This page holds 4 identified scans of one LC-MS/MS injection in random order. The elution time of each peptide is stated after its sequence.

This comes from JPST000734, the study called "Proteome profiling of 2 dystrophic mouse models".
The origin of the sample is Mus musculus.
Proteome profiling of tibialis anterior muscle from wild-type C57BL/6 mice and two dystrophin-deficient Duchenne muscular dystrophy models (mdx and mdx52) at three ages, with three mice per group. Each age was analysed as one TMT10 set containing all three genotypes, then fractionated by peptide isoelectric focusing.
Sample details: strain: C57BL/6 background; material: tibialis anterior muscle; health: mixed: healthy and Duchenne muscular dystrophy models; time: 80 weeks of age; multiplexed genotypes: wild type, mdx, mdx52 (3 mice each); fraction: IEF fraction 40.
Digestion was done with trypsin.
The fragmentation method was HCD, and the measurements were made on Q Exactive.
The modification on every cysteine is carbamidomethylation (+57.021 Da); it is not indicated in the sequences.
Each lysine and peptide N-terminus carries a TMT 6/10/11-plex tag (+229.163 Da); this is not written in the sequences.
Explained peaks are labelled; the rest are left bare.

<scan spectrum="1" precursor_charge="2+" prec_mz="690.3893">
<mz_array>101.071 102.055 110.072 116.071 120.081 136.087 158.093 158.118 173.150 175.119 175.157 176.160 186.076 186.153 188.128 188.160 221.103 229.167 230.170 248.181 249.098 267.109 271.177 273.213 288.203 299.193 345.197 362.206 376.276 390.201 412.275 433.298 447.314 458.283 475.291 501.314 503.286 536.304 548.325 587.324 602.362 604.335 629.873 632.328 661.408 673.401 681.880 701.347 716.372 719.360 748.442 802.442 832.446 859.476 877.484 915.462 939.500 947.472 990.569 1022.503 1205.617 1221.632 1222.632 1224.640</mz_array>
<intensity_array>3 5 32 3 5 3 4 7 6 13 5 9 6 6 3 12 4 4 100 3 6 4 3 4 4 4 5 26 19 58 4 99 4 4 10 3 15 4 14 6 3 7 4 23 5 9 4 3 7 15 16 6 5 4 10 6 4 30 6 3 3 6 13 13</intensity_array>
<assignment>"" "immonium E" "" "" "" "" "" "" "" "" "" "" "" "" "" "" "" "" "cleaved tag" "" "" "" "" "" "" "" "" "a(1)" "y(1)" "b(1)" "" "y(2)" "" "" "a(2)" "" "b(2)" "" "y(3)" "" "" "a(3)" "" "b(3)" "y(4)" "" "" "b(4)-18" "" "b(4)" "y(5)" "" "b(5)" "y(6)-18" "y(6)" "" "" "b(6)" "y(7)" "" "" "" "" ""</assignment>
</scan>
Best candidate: CIESLDGK
ID confidence: high
Next best: n/a
Eluted at 36.1 min

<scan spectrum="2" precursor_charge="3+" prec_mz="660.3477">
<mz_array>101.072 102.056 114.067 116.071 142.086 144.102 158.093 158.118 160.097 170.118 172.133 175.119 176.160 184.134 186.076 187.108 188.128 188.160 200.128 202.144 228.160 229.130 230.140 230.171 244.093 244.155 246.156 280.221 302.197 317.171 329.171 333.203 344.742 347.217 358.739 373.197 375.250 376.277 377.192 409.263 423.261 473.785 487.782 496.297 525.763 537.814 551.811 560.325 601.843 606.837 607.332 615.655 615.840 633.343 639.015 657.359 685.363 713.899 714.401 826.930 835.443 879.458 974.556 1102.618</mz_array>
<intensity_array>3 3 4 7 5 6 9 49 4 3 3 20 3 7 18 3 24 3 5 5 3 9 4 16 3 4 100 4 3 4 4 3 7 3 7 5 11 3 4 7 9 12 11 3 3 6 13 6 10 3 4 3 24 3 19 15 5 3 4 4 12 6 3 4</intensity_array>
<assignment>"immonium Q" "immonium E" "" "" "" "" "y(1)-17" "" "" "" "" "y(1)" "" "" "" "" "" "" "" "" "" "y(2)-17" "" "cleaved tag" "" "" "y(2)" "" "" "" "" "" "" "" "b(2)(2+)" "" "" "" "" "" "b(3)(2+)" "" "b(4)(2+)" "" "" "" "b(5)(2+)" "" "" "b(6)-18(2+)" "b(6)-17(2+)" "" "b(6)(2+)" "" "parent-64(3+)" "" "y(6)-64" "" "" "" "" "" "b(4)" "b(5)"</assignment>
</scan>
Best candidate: KEEEQQM[+15.9949]LQDAR
ID confidence: very high
Next best: n/a
Eluted at 20.2 min

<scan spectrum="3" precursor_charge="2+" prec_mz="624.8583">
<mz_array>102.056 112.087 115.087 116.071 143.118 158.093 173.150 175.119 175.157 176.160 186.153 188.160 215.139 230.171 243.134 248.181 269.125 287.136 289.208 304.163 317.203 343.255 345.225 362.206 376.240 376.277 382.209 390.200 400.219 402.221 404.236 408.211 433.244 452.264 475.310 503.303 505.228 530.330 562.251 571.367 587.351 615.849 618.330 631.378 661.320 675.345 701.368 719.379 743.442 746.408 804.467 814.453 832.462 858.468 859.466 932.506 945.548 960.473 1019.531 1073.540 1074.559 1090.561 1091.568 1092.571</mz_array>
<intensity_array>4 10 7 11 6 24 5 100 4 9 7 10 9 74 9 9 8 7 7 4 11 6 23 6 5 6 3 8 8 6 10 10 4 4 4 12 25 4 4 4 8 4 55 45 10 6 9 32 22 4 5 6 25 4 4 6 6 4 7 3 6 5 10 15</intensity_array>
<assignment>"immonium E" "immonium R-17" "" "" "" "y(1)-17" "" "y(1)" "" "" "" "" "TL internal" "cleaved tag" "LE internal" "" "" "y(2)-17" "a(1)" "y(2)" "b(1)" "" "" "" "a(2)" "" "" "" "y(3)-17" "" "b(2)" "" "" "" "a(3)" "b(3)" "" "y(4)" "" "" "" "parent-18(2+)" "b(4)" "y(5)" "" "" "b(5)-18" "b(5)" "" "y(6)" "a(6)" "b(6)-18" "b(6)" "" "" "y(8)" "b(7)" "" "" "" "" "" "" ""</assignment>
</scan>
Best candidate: SSVDTLLER
ID confidence: high
Next best: n/a
Eluted at 39.2 min

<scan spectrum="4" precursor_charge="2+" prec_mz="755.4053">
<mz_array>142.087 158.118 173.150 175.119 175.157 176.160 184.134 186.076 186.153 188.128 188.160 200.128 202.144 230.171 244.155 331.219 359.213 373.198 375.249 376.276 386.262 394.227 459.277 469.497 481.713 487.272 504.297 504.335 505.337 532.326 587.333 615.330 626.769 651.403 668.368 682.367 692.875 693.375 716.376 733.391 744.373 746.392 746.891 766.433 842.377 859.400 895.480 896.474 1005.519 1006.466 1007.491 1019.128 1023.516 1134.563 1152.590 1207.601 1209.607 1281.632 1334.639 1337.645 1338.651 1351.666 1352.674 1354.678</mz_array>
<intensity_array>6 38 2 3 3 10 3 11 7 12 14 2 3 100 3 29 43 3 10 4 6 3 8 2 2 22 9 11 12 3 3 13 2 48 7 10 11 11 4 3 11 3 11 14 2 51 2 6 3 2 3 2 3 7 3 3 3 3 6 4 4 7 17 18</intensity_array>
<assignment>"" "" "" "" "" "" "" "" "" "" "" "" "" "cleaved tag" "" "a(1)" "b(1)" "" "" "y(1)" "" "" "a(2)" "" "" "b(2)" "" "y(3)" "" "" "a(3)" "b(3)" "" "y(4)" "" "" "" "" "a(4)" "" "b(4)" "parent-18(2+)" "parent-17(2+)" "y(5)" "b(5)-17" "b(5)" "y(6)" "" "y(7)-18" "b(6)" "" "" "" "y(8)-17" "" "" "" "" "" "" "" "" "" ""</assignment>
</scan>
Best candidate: EQQEDFAGK
ID confidence: very high
Next best: n/a
Eluted at 24.0 min